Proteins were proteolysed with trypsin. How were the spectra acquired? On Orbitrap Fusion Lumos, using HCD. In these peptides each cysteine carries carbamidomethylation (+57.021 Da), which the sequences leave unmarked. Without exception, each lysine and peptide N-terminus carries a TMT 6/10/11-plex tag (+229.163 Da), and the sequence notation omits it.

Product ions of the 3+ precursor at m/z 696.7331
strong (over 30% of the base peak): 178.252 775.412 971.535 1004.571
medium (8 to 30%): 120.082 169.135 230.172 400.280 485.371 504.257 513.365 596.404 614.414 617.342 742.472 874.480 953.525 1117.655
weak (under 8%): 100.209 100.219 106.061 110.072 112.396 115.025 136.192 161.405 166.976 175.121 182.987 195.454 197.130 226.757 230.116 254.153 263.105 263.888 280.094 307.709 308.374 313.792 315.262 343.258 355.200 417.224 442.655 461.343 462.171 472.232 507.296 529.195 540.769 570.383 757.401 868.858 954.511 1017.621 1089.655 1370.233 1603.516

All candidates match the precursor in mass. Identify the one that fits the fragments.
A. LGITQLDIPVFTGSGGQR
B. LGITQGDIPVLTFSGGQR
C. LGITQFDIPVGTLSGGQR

The answer is C. The number of matched b and y ions is 8 for A, 8 for B and 14 for C.

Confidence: 0.99
Ions assigned: 120.082: imm F, 169.135: internal PV-CO, 175.121: y1, 197.130: internal PV, 230.116: internal TQ, 230.172: tag ion, 254.153: internal PVG, 263.105: internal FD, 315.262: a1, 343.258: b1, 355.200: internal PVGT, 400.280: b2, 417.224: y4, 485.371: a3, 504.257: y5, 513.365: b3, 596.404: b4-H2O, 614.414: b4, 617.342: y6, 742.472: b5, 757.401: y8-H2O, 775.412: y8, 874.480: y9, 953.525: y10-H2O, 954.511: y10-NH3, 971.535: y10, 1004.571: b7, 1089.655: a8, 1117.655: b8